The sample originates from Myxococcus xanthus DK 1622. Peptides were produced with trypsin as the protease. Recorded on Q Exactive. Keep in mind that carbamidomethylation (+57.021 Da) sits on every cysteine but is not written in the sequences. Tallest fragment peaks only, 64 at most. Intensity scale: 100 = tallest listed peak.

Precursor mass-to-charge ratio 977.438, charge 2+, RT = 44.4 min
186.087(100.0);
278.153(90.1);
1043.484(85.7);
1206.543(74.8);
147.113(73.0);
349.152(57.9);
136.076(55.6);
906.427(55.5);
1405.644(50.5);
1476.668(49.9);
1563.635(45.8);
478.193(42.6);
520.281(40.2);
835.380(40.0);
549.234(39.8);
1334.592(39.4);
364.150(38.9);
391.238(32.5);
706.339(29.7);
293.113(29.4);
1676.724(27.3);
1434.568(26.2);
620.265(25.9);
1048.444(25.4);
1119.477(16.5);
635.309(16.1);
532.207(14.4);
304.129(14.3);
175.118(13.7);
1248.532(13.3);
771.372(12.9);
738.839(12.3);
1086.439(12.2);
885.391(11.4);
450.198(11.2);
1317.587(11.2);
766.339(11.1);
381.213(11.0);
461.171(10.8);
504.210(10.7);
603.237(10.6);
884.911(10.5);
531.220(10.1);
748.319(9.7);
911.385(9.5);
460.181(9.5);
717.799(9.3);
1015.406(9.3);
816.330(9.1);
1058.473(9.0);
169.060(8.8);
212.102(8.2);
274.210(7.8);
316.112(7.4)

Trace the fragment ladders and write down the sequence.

For the precursor at m/z 977.438 in charge state 2+, the neutral mass is 1952.861 Da.

y series (read from the C-terminus; start 19.018, water plus a proton):
y1 147.113: +128.095 = K
y2 278.153: +131.040 = M
y3 391.238: +113.085 = L/I
y4 520.281: +129.043 = E
y5 635.309: +115.028 = D
y6 706.339: +71.030 = A
y7 835.380: +129.041 = E
y8 906.427: +71.047 = A
y9 1043.484: +137.057 = H
y10 1206.543: +163.059 = Y
y11 1334.592: +128.049 = Q
y12 1405.644: +71.052 = A
y13 1476.668: +71.024 = A
Last y ion to whole peptide (MH+): 477.20 = an unread stretch

b series | from N-terminus | start H+ (1.007):
b2 186.087: +185.080 = a gap, perhaps A + N, or G + Q
b3 349.152: +163.065 = Y
b4 478.193: +129.041 = E
b5 549.234: +71.041 = A
b6 620.265: +71.031 = A
b7 748.319: +128.054 = Q
b8 911.385: +163.066 = Y
b9 1048.444: +137.059 = H
b10 1119.477: +71.033 = A
b11 1248.532: +129.055 = E
b ion 1563.635: +315.103 = a gap, perhaps E + W
b ion 1676.724: +113.089 = L/I
From: last b ion; to: whole peptide (MH+ - H2O); difference: 259.13 = a gap, perhaps K + M

Together the steps give <185.080>YEAAQYHAEADELMK, with each open stretch written as its mass. Read L as L or I.

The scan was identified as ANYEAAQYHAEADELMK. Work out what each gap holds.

- AN: calculated 185.080, observed 185.080
Its calculated mass is 1952.857 Da, and the precursor gives 1952.861.

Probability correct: 0.99
Peak identities:
| m/z | ion |
|---|---|
| 147.113 | y1+ |
| 278.153 | y2+ |
| 391.238 | y3+ |
| 520.281 | y4+ |
| 635.309 | y5+ |
| 706.339 | y6+ |
| 835.380 | y7+ |
| 906.427 | y8+ |
| 1043.484 | y9+ |
| 1206.543 | y10+ |
| 1334.592 | y11+ |
| 1405.644 | y12+ |
| 1476.668 | y13+ |
| 738.839 | y13++ |
| 884.911 | y15++ |
| 186.087 | b2+ |
| 349.152 | b3+ |
| 478.193 | b4+ |
| 549.234 | b5+ |
| 620.265 | b6+ |
| 748.319 | b7+ |
| 911.385 | b8+ |
| 1048.444 | b9+ |
| 1119.477 | b10+ |
| 1248.532 | b11+ |
| 1434.568 | b13+ |
| 717.799 | b13++ |
| 1563.635 | b14+ |
| 1676.724 | b15+ |
| 1317.587 | y11-NH3+ |
| 169.060 | b2-NH3+ |
| 460.181 | b4-H2O+ |
| 461.171 | b4-NH3+ |
| 531.220 | b5-H2O+ |
| 532.207 | b5-NH3+ |
| 603.237 | b6-NH3+ |
| 450.198 | a4+ |
| 293.113 | int YE |
| 316.112 | int EAD |
| 364.150 | int YEA |
| 136.076 | imm. Y |